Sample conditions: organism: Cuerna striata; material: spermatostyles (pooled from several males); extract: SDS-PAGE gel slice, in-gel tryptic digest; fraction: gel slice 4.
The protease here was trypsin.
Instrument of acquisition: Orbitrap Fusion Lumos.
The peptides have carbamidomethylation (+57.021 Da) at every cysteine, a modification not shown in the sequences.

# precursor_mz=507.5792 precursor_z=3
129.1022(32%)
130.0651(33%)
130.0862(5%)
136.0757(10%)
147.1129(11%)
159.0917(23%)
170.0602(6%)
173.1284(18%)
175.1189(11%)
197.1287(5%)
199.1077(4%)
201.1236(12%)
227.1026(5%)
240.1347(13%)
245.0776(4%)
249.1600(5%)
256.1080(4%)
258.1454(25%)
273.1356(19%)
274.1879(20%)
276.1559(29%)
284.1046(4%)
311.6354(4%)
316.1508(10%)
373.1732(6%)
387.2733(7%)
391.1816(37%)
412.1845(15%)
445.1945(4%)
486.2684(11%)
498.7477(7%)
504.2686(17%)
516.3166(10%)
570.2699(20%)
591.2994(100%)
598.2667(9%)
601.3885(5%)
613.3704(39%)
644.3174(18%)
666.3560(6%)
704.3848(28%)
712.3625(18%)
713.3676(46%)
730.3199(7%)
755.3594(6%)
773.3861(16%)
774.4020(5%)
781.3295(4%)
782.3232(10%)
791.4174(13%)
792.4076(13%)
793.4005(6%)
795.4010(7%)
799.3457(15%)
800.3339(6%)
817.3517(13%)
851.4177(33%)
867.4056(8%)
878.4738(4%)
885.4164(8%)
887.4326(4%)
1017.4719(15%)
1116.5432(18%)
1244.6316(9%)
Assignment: EKGDWNSLSIDEK
Reliability: 99%
Not ruled out: none found
Modified residues: none | Monoisotopic mass: 1519.7155 Da | Backbone bonds with an ion: 8 of 12 | Protein: Cytochrome c oxidase subunit 4 (g.12191, A0A1B6GJI5) | Residues: 75-87 | Observed mass: 1519.716 Da | Residues the ladder does not order: E1-K2, G3-N6
Peak labels:
129.1022(32%) y1-H2O
130.0651(33%) ?
130.0862(5%) y1-NH3
136.0757(10%) ?
147.1129(11%) y1
159.0917(23%) imm(W)
170.0602(6%) ?
173.1284(18%) SL-CO internal
175.1189(11%) ?
197.1287(5%) ?
199.1077(4%) ?
201.1236(12%) SL internal
227.1026(5%) ?
240.1347(13%) b2-H2O
245.0776(4%) DE internal
249.1600(5%) ?
256.1080(4%) ?
258.1454(25%) b2
273.1356(19%) ?
274.1879(20%) ?
276.1559(29%) y2
284.1046(4%) ?
311.6354(4%) ?
316.1508(10%) SID internal
373.1732(6%) y3-H2O
387.2733(7%) ?
391.1816(37%) y3
412.1845(15%) b4-H2O
445.1945(4%) SIDE internal
486.2684(11%) ?
498.7477(7%) ?
504.2686(17%) y4
516.3166(10%) ?
570.2699(20%) ?
591.2994(100%) y5
598.2667(9%) b5-H2O
601.3885(5%) ?
613.3704(39%) ?
644.3174(18%) ?
666.3560(6%) ?
704.3848(28%) y6
712.3625(18%) ?
713.3676(46%) ?
730.3199(7%) b6
755.3594(6%) ?
773.3861(16%) ?
774.4020(5%) ?
781.3295(4%) ?
782.3232(10%) ?
791.4174(13%) y7
792.4076(13%) ?
793.4005(6%) ?
795.4010(7%) ?
799.3457(15%) b7-H2O
800.3339(6%) ?
817.3517(13%) b7
851.4177(33%) ?
867.4056(8%) ?
878.4738(4%) ?
885.4164(8%) ?
887.4326(4%) ?
1017.4719(15%) b9
1116.5432(18%) ?
1244.6316(9%) ?
Likely also present: IYKVEDCPELVR (3+), giving 175.12 = y1 | 274.19 = y2 | 387.27 = y3 | 516.32 = y4 | 613.37 = y5 | 1116.54 = y9 | 1244.63 = y10